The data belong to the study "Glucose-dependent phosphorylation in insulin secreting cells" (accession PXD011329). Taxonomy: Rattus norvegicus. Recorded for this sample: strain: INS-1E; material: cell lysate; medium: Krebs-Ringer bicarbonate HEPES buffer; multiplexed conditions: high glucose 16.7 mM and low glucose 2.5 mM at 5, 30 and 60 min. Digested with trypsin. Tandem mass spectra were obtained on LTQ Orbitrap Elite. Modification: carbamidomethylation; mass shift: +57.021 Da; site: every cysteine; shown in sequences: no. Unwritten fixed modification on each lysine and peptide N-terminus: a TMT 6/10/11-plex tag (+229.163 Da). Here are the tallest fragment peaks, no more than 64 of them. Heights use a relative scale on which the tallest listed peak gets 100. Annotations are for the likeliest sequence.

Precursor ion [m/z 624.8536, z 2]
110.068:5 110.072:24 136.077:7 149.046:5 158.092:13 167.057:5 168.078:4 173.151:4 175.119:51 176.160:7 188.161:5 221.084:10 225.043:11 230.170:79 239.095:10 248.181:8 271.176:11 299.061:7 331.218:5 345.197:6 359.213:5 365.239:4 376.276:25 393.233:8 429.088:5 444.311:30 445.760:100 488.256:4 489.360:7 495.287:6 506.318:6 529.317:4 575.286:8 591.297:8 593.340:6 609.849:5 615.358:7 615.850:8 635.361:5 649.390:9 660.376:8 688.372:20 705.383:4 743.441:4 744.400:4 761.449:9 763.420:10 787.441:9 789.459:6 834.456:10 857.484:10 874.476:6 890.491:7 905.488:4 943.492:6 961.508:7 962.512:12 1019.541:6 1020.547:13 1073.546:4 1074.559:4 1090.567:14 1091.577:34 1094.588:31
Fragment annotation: 175.119: y1 +R, 761.449: y7, 890.491: y8 +E, 445.760: y8 2+, 359.213: b1 +E, 488.256: b2 +E, 575.286: b3 +S, 688.372: b4 +I, 787.441: b5 +V, 874.476: b6 +S, 961.508: b7 +S, 158.092: y1-NH3, 271.176: y2-NH3, 743.441: y7-H2O, 943.492: b7-H2O, 331.218: a1, 660.376: a4, 615.850: precursor-H2O 2+, 230.170: whole tag
Top hit: EESIVSSLR [confident, 99%]
Mods: only the fixed ones | Formula: C50[13C]4H94N13[15N]O19 | Calculated mass: 1247.6924 Da | Precursor error: +0.2 ppm | Bonds covered: 8 of 8 | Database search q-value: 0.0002 | Protein match: ADP-ribosylation factor GTPase-activating protein 3 (Arfgap3, Q4KLN7) | Organism: Rattus norvegicus | Observed mass: 1247.693 Da